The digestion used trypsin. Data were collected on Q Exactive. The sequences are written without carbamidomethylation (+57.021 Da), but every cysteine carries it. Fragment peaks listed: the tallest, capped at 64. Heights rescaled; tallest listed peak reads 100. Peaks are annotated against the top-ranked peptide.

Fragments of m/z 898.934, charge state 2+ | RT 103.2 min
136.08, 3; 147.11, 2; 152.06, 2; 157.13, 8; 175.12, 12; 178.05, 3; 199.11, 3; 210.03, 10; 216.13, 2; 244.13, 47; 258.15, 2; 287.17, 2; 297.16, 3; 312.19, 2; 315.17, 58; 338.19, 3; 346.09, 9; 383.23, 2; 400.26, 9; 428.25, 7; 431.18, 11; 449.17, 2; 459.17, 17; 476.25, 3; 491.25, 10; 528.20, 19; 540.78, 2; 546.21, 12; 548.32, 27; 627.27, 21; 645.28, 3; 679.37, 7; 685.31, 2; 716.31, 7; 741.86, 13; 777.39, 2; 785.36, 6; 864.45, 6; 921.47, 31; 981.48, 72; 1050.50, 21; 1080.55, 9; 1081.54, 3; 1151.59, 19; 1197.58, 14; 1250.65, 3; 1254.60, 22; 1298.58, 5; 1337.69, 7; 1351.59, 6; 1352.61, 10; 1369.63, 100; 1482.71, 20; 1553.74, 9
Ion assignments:
175.12	y1
338.19	y2
548.32	y4
679.37	y5
864.45	y7
921.47	y8
1050.50	y9
1197.58	y10
1254.60	y11
1369.63	y12
685.31	y12^2
1482.71	y13
741.86	y13^2
1553.74	y14
777.39	y14^2
244.13	b3
315.17	b4
428.25	b5
1352.61	y12-NH3
297.16	b4-H2O
216.13	a3
287.17	a4
400.26	a5
449.17	N[+0.9840]GFE internal
136.08	immonium Y
Possible identities: {"SGVAIN[+0.9840]GFEGGQMPLYR": "50%", "SGVAIN[+0.9840]GFEGGQMPIYR": "50%"}